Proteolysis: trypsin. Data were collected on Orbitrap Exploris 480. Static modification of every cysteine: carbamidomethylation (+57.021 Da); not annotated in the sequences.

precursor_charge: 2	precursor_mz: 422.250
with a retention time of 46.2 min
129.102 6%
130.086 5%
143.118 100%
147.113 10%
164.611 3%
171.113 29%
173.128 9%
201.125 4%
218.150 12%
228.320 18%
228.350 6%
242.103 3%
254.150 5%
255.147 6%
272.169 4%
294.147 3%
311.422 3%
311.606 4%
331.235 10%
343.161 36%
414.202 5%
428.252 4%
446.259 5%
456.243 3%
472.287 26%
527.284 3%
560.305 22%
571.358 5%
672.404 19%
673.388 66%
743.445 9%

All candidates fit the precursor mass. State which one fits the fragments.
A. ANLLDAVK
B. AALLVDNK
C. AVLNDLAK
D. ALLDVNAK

C. The matched b and y ions number 2 for A, 1 for B, 7 for C and 2 for D.

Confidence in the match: near certain, 99%
Peak assignments: 129.10 [y1-H2O] | 130.09 [y1-NH3] | 143.12 [a2] | 147.11 [y1] | 171.11 [b2] | 201.13 [y2-NH3] | 218.15 [y2] | 331.24 [y3] | 343.16 [int(LND)] | 414.20 [int(NDLA)] | 428.25 [y4-H2O] | 446.26 [y4] | 456.24 [int(LNDL)] | 560.31 [y5] | 673.39 [y6]